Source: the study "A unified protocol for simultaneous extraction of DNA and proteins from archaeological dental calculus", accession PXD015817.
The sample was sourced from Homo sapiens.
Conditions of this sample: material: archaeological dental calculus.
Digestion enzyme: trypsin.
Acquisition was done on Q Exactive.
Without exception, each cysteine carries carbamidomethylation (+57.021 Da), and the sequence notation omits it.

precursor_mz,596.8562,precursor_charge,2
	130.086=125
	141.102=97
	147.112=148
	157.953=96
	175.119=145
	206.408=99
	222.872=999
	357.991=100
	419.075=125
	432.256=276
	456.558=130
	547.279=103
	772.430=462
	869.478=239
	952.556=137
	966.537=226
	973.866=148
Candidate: LLPPPKN[Deamidated]ERK
Certainty: confident, 99%
Precursor error: +0.2 ppm; Cleavages seen: 6 of 9; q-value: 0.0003; Organism: Homo sapiens; Stretches of unproven order: P5-K6, E8-R9
Peak labels: 147.112 -> y1 | 432.256 -> y3 | 547.279 -> y4 | 772.430 -> y6 | 869.478 -> y7 | 966.537 -> y8 | 130.086 -> y1-NH3